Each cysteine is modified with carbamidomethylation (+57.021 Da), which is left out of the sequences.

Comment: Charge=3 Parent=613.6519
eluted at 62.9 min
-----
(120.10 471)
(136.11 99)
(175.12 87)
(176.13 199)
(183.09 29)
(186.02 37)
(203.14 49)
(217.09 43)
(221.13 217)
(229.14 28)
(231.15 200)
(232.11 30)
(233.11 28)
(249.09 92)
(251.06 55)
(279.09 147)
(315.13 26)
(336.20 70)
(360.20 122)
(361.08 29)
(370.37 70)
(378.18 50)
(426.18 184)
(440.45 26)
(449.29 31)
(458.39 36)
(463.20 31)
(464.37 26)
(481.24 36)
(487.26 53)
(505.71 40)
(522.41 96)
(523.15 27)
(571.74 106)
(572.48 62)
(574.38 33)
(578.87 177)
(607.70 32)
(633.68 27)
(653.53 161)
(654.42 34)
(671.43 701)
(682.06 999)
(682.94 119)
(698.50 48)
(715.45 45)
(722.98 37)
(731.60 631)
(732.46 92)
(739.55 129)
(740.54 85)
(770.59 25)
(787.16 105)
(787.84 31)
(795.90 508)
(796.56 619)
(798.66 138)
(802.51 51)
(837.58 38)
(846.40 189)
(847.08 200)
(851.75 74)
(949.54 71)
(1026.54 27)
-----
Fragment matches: imm(F) at 120.10, imm(Y) at 136.11, y1 at 175.12, a2 at 221.13, y2-NH3 at 229.14, b2-H2O at 231.15, b2 at 249.09, b3-H2O at 360.20, b3-H2O iso1 at 361.08, b3 at 378.18, y4 at 487.26, y9^2 at 522.41, y10^2 at 571.74, y11^2 at 653.53, y12^2 at 682.06, y6 at 715.45, y13^2 at 731.60, y14-H2O^2 at 787.16, y14^2 at 795.90, y15^2 at 846.40
Matches:
1) FTEVGYVGRDVEQIAR - 99%
Monoisotopic mass: 1837.9323 Da
Error: +0.9 ppm
Cleavages seen: 10 of 15
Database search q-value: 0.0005
Neutral mass: 1837.934 Da
Order not fixed by the main ion series: G8-D10, V11-E12, Q13-A15

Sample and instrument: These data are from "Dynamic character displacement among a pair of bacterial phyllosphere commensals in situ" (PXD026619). Species listed for the study: Rhizobium sp. Leaf68 and Sphingomonas sp. Leaf257. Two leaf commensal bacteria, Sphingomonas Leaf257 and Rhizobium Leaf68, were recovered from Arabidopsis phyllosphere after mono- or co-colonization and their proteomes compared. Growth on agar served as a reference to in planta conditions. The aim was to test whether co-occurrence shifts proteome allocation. Enzyme used for proteolysis: trypsin. MS2 spectra: HCD, acquired on Orbitrap Fusion. The fragment scans are low resolution (about ±0.5 m/z).